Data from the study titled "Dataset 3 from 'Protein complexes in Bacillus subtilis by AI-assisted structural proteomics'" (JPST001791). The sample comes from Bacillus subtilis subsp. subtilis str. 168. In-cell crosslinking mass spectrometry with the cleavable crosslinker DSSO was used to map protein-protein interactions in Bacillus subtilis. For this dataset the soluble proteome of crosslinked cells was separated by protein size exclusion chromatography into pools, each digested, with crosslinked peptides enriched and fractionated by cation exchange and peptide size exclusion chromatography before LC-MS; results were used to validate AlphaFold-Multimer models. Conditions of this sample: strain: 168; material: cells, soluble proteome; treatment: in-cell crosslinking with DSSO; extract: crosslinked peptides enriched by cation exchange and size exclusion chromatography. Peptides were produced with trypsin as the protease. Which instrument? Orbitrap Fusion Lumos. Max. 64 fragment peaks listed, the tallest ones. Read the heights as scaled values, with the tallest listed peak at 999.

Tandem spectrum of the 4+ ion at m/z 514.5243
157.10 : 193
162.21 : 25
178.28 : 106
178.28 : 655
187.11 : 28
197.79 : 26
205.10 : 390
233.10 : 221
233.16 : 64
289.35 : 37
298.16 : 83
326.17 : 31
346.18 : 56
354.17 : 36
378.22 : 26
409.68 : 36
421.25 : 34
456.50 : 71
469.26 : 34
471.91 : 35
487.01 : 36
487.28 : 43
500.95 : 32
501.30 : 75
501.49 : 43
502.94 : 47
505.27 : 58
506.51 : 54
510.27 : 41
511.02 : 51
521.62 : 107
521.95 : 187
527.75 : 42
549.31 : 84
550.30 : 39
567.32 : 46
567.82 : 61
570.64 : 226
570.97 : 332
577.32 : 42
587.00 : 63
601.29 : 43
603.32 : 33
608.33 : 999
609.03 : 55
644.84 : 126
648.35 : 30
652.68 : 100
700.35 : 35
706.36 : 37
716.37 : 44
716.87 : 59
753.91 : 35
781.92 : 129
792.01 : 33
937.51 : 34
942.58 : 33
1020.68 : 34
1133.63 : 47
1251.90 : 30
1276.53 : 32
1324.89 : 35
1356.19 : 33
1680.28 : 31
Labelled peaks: 501.30 = y5, 937.51 = y9, 469.26 = y9(2+), 1133.63 = y11, 567.32 = y11(2+), 421.25 = y12(3+), 781.92 = y15(2+), 521.62 = y15(3+), 570.64 = y16(3+), 608.33 = y17(3+), 456.50 = y17(4+), 233.10 = b2, 346.18 = b3, 644.84 = b12(2+), 187.11 = y2-NH3, 700.35 = b13-H2O(2+), 205.10 = a2, 510.27 = parent-NH3(4+), 157.10 = int VG, 521.95 = y15(3+) M+1, 567.82 = y11(2+) M+1, 570.97 = y16(3+) M+1
Suggested sequence: TMLFGPM(+15.99)KPVGLEHPVTGK (probable, 90%)
Elemental formula: C93H151N23O25S2
Calculated monoisotopic mass: 2054.0693 Da
Explained intensity: 58%
Bonds covered: 8 of 18
Taxon: Bacillus subtilis
Precursor neutral mass: 2054.068 Da